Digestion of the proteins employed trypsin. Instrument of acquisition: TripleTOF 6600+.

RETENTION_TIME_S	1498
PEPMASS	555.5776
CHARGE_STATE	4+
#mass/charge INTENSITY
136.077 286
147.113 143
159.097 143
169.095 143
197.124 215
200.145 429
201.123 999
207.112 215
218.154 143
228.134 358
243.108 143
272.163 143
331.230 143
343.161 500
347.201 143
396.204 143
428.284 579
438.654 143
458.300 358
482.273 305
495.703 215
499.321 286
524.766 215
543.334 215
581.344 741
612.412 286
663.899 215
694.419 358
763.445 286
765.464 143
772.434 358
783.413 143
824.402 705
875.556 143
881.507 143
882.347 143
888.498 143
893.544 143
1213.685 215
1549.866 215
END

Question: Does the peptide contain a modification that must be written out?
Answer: No.

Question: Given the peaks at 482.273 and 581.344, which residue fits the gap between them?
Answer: The observed gap, 99.071, agrees with the residue mass of valine (V), 99.068.

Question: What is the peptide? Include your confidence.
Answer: VRPEVIAQLYKDHVIPLTK
Confidence: 99%

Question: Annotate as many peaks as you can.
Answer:
  136.08 Y immonium
  147.11 y1
  458.30 y4
  482.27 b4
  581.34 b5
  663.90 y11(2+)
  694.42 b6
  763.45 y13(2+)
  765.46 b7
  881.51 b15(2+)
  1213.69 y10
  1549.87 b13

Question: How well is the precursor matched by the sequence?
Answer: Theoretical m/z 555.5782; mass error -1.1 ppm.

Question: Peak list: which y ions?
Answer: y1, y4, y10, y11 and y13.